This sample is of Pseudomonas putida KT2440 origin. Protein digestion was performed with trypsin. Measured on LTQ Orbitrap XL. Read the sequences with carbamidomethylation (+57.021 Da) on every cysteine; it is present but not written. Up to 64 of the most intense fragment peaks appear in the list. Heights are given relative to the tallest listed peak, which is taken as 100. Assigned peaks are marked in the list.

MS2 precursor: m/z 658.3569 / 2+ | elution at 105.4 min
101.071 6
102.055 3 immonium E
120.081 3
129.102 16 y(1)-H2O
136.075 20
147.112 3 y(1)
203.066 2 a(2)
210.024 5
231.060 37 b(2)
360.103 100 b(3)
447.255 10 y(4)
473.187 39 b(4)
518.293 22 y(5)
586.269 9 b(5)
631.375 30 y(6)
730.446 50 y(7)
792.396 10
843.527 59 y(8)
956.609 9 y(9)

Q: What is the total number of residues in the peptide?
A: 12 residues.

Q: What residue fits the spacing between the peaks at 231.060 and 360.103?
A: A gap of 129.043 fits glutamate (E), residue mass 129.043.

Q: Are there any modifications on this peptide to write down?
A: The answer is no.

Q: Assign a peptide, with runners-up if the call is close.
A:
1. DDEIIVIAGKDK [99%]

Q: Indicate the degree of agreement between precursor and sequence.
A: The mass error is -2.9 ppm, as the calculated m/z is 658.3588.

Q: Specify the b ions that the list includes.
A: b2, b3, b4 and b5.

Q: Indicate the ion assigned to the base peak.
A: You are looking at b(3) at m/z 360.103, which corresponds to the first 3 residues (DDE), charge 1+.

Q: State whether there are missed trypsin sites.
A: Yes; the enzyme missed 1, after K10.